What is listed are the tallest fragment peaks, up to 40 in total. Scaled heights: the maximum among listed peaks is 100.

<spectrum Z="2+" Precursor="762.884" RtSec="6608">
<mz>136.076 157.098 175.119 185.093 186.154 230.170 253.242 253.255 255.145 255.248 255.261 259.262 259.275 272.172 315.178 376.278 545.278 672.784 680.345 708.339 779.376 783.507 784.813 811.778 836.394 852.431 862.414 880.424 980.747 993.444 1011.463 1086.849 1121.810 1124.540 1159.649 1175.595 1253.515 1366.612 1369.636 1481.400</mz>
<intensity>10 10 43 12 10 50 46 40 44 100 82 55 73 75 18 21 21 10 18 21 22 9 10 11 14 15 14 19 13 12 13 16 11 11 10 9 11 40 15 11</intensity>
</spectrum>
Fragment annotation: immonium Y (136.076), y1 (175.119), cleaved tag (230.170), y2-NH3 (255.145), y2 (272.172), b3 (545.278), a4 (680.345), b4 (708.339), b5 (779.376), a6 (852.431), b6-H2O (862.414), b6 (880.424), b7-H2O (993.444), b7 (1011.463), b8 (1124.540)
Candidate: (tmt)-GEEYATMLEPR, 50% or (tmt)-GEEYATMIEPR, 50%

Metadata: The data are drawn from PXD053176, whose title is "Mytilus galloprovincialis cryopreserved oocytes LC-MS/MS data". The specimen is from Mytilus galloprovincialis. Conditions of this sample: material: oocytes; multiplexed conditions: seawater control, DMSO 1.5 M, ethylene glycol 1.5 M, each cryoprotectant with flash freezing or monitored slow freezing; fraction: 2. Digested with trypsin. MS/MS acquired on LTQ Orbitrap Elite.